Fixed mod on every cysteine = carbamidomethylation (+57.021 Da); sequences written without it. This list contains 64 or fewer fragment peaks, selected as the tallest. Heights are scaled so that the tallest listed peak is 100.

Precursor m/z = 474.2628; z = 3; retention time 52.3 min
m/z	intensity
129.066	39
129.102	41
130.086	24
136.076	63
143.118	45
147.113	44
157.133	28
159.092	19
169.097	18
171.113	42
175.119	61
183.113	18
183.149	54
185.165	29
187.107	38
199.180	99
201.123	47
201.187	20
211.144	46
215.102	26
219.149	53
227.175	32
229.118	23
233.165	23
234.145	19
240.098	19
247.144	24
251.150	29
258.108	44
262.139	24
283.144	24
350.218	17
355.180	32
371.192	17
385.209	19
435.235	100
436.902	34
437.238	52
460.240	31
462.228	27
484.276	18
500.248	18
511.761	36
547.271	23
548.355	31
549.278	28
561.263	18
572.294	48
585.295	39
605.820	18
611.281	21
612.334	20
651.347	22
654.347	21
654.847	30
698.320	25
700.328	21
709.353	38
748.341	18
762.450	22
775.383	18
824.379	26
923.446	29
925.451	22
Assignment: LPLVHLHWYDK (99%)
PTMs: none
Molecular formula: C70H101N17O15
Precursor error: +0.2 ppm
Protein: N5-carboxyaminoimidazole ribonucleotide synthase (purK, P09029)
Protein's organism: Escherichia coli
Observed mass: 1419.767 Da
Annotated peaks:
  129.102 y1-H2O
  130.086 y1-NH3
  136.076 imm. Y
  147.113 y1
  159.092 imm. W
  183.149 a2
  211.144 b2
  262.139 y2
  549.278 y8²⁺
  605.820 y9²⁺
  611.281 y4
  654.347 y10²⁺
  654.847 y10²⁺ isotope
  748.341 y5

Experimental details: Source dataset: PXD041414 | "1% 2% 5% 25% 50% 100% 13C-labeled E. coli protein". Origin (species): Escherichia coli. Escherichia coli was grown in M9 medium with glucose at several 13C atom abundances (natural abundance up to 99%) to provide partially labelled proteomes for developing and testing Aerith, a software tool that simulates and visualises isotopic envelopes of labelled peptides and metabolites. A few 50% runs were re-acquired with different precursor isolation windows. Conditions of this sample: material: cells; medium: M9 minimal medium with glucose; extract: TCA-acetone protein extract, FASP tryptic digest; treatment: 13C-glucose labelling; dose: 5% 13C atom abundance. Proteolysis was carried out with trypsin. Measured on Orbitrap Fusion (HCD).